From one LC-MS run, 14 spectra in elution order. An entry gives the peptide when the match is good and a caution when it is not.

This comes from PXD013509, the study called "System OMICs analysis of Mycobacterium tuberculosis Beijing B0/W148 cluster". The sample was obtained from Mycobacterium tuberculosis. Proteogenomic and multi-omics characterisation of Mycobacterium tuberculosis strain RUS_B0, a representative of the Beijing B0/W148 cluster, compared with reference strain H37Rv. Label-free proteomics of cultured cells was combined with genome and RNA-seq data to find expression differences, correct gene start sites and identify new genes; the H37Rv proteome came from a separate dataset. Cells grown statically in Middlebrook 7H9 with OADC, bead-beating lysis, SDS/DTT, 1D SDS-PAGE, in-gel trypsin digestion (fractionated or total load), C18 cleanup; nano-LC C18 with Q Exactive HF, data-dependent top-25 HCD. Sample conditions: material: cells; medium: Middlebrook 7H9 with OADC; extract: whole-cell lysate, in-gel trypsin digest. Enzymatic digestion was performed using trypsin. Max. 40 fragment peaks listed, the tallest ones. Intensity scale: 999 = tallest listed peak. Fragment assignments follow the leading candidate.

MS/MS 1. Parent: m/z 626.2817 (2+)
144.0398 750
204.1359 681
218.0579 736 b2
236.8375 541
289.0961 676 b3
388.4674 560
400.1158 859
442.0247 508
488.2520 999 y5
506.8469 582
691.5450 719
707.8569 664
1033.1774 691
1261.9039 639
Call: GC(+57.02)AEAM(+15.99)KGQGAR 0.90
Precursor mass error: -0.6 ppm | Neutral mass: 1250.549 Da

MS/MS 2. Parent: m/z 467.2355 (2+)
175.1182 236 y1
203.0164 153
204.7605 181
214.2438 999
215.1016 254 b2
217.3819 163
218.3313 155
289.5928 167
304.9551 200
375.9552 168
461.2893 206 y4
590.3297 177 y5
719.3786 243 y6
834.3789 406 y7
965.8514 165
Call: VDEETGKR 0.99
Precursor mass error: +0.1 ppm | Neutral mass: 932.456 Da

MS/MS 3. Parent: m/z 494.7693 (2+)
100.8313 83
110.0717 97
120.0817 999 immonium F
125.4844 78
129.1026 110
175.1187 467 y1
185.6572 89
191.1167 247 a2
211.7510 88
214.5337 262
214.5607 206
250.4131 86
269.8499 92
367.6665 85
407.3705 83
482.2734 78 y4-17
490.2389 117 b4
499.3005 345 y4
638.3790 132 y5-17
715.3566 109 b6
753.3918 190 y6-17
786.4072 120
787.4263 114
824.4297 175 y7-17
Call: FADRPQVR 0.90
Precursor mass error: -1.0 ppm | Neutral mass: 987.524 Da

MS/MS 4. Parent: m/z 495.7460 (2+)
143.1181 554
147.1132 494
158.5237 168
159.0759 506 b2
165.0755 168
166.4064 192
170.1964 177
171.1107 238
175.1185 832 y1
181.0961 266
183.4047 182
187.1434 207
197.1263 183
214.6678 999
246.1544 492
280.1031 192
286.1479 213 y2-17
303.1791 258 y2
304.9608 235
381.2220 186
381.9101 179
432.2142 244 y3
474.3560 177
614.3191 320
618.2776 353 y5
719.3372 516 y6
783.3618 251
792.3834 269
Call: SALTADEQR 0.99
Precursor mass error: -0.3 ppm | Neutral mass: 989.477 Da

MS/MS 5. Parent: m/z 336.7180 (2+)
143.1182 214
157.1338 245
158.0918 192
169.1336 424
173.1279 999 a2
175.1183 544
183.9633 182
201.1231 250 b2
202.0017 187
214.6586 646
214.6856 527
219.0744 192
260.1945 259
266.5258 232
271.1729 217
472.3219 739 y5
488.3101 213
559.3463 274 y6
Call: LSALLVG 0.80; alternatively other 0.20
Neutral mass: 671.421 Da

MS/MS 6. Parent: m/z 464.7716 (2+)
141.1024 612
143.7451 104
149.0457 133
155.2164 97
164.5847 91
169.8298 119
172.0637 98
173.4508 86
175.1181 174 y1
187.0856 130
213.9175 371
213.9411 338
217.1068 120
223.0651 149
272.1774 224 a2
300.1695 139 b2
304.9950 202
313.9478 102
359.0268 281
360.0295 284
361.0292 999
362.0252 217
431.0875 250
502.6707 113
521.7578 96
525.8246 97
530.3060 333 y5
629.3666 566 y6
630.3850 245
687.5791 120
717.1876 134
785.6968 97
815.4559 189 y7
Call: IWVAQVGR 0.99
Precursor mass error: -0.4 ppm | Neutral mass: 927.529 Da

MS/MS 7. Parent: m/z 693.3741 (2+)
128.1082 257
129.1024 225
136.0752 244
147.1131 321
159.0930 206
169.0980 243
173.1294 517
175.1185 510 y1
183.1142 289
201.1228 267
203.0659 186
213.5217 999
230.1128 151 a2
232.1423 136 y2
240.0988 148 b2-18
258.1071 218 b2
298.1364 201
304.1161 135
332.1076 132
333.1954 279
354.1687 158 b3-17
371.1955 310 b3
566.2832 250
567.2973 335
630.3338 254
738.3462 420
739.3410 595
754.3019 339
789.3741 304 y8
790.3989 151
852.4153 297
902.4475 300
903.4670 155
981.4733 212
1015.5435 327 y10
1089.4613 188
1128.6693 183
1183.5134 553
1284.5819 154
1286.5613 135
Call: QELLINASDAVGR 0.90
Precursor mass error: +1.9 ppm | Neutral mass: 1384.734 Da

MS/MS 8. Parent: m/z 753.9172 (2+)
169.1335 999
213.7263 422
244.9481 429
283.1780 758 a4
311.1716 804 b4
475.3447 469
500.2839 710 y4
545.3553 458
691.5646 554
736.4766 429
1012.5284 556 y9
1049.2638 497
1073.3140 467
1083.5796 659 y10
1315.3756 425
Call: GGPVLADNAVIPVER 0.90
Precursor mass error: -0.2 ppm | Neutral mass: 1505.820 Da

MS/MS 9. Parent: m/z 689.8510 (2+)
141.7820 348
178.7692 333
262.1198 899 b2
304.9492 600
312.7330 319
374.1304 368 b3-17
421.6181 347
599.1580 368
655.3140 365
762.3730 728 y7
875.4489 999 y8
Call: FNELLVEQGSSR 0.90
Precursor mass error: -1.0 ppm | Neutral mass: 1377.687 Da

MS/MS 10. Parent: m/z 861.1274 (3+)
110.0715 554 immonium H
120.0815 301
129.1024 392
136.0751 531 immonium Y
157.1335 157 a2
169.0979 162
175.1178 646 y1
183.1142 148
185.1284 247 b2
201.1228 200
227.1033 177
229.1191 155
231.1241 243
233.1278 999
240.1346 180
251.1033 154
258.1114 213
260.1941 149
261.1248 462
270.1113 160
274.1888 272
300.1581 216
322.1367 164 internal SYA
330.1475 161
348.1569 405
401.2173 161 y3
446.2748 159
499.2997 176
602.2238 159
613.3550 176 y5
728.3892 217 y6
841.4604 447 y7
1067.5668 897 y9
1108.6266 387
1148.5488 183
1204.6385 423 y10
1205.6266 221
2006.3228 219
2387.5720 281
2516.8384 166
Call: LAPYSYALGAEIKHPELDVIPER 0.90
Precursor mass error: +0.6 ppm | Neutral mass: 2580.360 Da

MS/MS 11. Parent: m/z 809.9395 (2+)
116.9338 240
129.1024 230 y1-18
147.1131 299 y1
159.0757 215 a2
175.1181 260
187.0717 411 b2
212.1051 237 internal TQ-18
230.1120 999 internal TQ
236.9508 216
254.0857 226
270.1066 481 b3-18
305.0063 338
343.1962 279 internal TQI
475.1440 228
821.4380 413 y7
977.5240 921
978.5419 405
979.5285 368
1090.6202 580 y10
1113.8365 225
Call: GETQILGVTTLDMIK 0.90
Precursor mass error: -0.2 ppm | Neutral mass: 1617.864 Da

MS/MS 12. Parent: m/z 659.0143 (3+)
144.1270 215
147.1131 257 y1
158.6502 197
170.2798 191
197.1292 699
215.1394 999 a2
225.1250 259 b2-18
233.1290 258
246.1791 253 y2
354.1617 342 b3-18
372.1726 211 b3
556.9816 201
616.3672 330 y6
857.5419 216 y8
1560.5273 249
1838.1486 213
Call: EIELEDPYEKIGAELVK 0.90
Precursor mass error: +0.7 ppm | Neutral mass: 1974.021 Da

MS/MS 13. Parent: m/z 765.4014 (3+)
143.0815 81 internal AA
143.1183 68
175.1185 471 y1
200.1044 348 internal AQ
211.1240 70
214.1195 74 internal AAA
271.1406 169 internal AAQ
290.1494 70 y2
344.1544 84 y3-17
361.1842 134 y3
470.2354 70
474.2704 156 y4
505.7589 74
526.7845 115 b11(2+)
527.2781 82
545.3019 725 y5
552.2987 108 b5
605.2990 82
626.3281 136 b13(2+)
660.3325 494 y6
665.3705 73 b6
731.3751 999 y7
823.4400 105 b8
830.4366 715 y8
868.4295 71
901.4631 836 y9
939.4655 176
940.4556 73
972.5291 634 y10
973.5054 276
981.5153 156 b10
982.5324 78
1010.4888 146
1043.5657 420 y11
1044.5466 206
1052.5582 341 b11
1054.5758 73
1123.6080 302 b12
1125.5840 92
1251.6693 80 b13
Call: LPGFHLSATGAAQAAAVADALADR 0.99
Precursor mass error: +0.4 ppm | Neutral mass: 2293.182 Da

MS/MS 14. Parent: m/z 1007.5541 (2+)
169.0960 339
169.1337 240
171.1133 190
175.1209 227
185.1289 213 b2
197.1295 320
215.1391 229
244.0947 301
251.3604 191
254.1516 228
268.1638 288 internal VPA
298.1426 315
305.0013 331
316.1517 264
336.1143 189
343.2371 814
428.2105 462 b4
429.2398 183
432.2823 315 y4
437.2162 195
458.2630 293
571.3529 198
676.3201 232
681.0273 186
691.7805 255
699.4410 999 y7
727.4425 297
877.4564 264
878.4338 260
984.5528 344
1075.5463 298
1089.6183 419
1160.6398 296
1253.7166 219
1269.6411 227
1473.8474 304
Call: LADQLGQQAGSFVPAVTAIK 0.90
Precursor mass error: +2.1 ppm | Neutral mass: 2013.094 Da